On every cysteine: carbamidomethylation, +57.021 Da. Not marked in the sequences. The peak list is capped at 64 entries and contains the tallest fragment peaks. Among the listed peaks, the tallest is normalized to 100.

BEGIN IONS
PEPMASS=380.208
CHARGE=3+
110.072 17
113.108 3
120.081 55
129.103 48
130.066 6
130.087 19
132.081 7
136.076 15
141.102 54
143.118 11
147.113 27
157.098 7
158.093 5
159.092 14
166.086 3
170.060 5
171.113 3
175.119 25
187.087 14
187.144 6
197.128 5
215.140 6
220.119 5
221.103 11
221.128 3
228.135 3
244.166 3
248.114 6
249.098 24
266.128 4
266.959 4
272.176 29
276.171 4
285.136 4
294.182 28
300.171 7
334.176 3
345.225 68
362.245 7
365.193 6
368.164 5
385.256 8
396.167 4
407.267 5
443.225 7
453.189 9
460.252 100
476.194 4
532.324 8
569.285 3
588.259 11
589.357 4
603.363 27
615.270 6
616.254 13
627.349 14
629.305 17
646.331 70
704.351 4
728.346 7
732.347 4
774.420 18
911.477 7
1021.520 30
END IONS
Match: VQHFGYIFK [0.99]
Calculated monoisotopic mass: 1137.5971 Da
Backbone bonds with an ion: 7 of 8
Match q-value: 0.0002
Source protein: Peptidase, putative (Tb08.10K10.800, Q57YQ9)
Protein positions: 16-24
Measured neutral mass: 1137.602 Da
Matched peaks: 147.11: y1; 294.18: y2; 407.27: y3; 627.35: y5; 774.42: y6; 911.48: y7; 228.14: b2; 365.19: b3; 569.29: b5; 732.35: b6; 129.10: y1-H2O; 130.09: y1-NH3; 276.17: y2-H2O; 704.35: a6; 334.18: GYI internal; 368.16: FGY internal; 110.07: imm. H; 120.08: imm. F; 136.08: imm. Y

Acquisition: The sample was prepared from Trypanosoma brucei. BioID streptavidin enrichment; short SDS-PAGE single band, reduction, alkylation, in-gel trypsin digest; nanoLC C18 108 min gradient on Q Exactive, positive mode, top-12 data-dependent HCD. Recorded for this sample: material: cells; time: bloodstream form. enzyme=trypsin. Run on Q Exactive. Processing: isotope clusters collapsed and converted to charge 1; other peaks left as measured.